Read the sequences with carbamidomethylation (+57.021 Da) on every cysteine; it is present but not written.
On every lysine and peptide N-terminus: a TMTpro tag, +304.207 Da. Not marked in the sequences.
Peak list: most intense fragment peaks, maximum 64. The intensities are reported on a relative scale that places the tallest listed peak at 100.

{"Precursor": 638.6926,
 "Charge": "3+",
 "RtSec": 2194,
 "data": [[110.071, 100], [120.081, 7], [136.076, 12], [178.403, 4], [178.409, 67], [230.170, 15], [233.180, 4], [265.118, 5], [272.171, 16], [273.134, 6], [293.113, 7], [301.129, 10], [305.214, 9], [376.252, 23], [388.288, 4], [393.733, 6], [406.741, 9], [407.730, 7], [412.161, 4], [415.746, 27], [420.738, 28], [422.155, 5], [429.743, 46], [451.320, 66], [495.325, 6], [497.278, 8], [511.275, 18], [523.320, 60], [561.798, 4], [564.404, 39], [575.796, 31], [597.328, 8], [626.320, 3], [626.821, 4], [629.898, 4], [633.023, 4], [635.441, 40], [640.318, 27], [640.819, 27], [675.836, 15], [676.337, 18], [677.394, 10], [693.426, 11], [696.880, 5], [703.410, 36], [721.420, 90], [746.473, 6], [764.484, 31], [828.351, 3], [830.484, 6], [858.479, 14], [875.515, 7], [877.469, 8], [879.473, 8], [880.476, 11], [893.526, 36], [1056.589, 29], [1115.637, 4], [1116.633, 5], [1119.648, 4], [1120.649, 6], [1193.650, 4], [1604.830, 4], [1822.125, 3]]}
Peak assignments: imm. H (110.071); imm. F (120.081); imm. Y (136.076); int. YE-CO (265.118); int. HY-CO (273.134); int. YE (293.113); int. HY (301.129); tag ion (305.214); b1 (376.252); b5-H2O++ (420.738); int. YEE (422.155); b5++ (429.743); y1 (451.320); a2 (495.325); b6++ (511.275); b2 (523.320); y2 (564.404); b7++ (575.796); y7++ (597.328); prec-NH3+++ (633.023); y3 (635.441); b8++ (640.318); b8++ isotope (640.819); b9++ (675.836); b9++ isotope (676.337); a4 (693.426); b4-H2O (703.410); b4 (721.420); y4-H2O (746.473); y4 (764.484); a5 (830.484); b5 (858.479); y5-H2O (875.515); y5 (893.526); y6 (1056.589); y7 (1193.650)
Matches: {"AFPTHYEEALK": 0.99}
Precursor mass error: +0.8 ppm | Share of listed intensity explained: 77% | Backbone bonds with an ion: 9 of 10 | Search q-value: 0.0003 | From protein: Melanoma-associated antigen B2 (MAGEB2, O15479) | Residues: 302-312 | Precursor neutral mass: 1913.056 Da | Cleavage: one end was not made by the enzyme | Order not shown by the fragments: P3-T4

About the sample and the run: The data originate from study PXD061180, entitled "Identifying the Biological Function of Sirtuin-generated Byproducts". This sample is of Homo sapiens origin. Recorded for this sample: strain: HCT116; material: cell lysate; extract: soluble fraction after 48-58 °C heat gradient; multiplexed treatments: water control, O-acetyl-ADP-ribose, ADP-ribose, nicotinamide, NAD, AMP (1 mM each). Proteins were cut into peptides with trypsin. Instrument: Orbitrap Fusion Lumos, HCD.